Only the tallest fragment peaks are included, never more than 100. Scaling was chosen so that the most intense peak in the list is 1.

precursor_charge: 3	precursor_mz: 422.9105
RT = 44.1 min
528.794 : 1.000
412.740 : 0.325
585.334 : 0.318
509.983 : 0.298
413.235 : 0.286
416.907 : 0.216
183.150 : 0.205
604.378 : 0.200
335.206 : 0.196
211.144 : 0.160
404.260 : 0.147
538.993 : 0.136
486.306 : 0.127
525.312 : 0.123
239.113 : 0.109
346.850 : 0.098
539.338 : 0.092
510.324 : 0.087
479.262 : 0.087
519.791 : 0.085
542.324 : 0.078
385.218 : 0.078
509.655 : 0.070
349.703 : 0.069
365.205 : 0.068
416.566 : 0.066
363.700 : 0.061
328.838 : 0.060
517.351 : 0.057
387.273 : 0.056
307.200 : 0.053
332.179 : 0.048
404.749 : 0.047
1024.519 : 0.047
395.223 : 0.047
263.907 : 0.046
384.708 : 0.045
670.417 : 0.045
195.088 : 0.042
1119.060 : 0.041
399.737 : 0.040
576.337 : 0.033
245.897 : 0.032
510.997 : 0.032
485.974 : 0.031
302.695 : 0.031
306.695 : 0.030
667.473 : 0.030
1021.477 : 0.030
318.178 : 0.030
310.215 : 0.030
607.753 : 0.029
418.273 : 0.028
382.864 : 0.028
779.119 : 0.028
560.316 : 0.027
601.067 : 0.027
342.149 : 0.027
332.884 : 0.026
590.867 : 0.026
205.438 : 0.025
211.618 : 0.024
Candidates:
1) PLVDTHSKRTL - 99%
Elemental formula: C55H95N17O17
Theoretical neutral mass: 1265.7092 Da
Share of listed intensity explained: 53%
Bond coverage: 5 of 10
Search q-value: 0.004
From protein: Vimentin (VIM, P08670)
Location: 432-442
Neutral mass: 1265.710 Da
Interpreted peaks:
m/z 183.150: a2+
m/z 211.144: b2+
m/z 239.113: internal TH
m/z 302.695: y5++
m/z 310.215: b3+
m/z 332.179: b6++
m/z 412.740: y7-H2O++
m/z 413.235: y7-NH3++
m/z 416.907: parent-H2O+++
m/z 479.262: y8++
m/z 517.351: y4+
m/z 519.791: y9-H2O++
m/z 528.794: y9++
m/z 576.337: y10-H2O++
m/z 585.334: y10++
m/z 604.378: y5+

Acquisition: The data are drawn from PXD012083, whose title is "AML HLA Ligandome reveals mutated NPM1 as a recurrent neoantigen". This one is from Homo sapiens. Recorded for this sample: material: peripheral blood mononuclear cells; clinical group: acute myeloid leukemia; extract: HLA-bound peptides (immunoprecipitation). The peptides were measured without protease digestion. Peptide fragmentation: CID.